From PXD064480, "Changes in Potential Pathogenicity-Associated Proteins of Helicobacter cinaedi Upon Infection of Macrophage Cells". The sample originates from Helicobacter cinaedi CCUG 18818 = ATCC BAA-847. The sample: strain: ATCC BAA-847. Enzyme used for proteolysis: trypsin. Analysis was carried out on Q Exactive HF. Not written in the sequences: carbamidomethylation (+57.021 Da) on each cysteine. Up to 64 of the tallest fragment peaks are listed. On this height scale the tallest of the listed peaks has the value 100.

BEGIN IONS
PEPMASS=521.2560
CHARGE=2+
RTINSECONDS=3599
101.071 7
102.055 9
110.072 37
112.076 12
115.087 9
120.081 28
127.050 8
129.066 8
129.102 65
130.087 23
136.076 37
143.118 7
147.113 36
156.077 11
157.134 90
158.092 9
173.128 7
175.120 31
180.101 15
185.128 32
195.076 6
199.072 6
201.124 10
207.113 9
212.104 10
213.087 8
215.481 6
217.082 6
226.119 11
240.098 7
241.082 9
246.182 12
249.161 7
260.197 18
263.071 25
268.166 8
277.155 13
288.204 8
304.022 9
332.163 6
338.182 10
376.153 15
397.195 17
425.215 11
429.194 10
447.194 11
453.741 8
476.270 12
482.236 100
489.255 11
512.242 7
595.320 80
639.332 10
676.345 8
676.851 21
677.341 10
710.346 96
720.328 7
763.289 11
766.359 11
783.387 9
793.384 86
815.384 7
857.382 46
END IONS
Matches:
#1 ALM(+15.99)DLGSYR, 99%
PTMs: oxidation on M3; Elemental formula: C44H72N12O15S; Monoisotopic mass: 1040.4961 Da; From protein: Small ribosomal subunit protein uS13 (rpsM, A0AAI8MLR9); Protein positions: 80-88; Taxon: Helicobacter cinaedi; Residues the ladder does not order: A1-L2
Fragment matches: 136.076 -> imm. Y; 157.134 -> a2; 158.092 -> y1-NH3; 175.120 -> y1; 185.128 -> b2; 263.071 -> internal M(+15.99)D; 268.166 -> b3-CH4SO; 332.163 -> b3; 338.182 -> y2; 376.153 -> internal LM(+15.99)D; 397.195 -> y7-CH4SO^2; 425.215 -> y3; 429.194 -> y7^2; 447.194 -> b4; 482.236 -> y4; 489.255 -> p-CH4SO^2; 595.320 -> y5; 710.346 -> y6; 793.384 -> y7-CH4SO; 857.382 -> y7